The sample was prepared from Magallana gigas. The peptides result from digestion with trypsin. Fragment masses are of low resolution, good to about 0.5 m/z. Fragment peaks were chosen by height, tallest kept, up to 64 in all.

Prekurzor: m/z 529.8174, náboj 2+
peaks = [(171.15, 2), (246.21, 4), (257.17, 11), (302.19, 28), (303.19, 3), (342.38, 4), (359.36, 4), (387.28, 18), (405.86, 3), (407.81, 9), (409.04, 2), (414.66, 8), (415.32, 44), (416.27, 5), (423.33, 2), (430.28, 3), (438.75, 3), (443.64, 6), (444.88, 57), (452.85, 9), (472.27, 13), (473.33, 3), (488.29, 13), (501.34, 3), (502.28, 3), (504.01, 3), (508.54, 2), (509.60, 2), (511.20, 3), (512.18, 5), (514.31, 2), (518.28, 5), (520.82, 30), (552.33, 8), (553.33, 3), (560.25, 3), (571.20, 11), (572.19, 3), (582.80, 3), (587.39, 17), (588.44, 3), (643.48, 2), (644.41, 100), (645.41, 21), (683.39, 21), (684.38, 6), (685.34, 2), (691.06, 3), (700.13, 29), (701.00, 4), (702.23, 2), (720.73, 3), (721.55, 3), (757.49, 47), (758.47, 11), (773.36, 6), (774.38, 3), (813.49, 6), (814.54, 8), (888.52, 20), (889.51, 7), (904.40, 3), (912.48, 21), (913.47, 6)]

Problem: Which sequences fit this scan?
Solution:
1. GLMIGVELVK, 0.99

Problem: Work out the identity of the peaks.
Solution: b2 171.15; y2 246.21; b3 302.19; y3 359.36; a4 387.28; b4 415.32; b4 isotope 416.27; y8++ 444.88; b5 472.27; b5 isotope 473.33; y4 488.29; y9++ 501.34; precursor-H2O++ 520.82; b6 571.20; b6 isotope 572.19; y5 587.39; y5 isotope 588.44; y6 644.41; y6 isotope 645.41; y7 757.49; y7 isotope 758.47; b8 813.49; y8 888.52; y8 isotope 889.51; b9 912.48; b9 isotope 913.47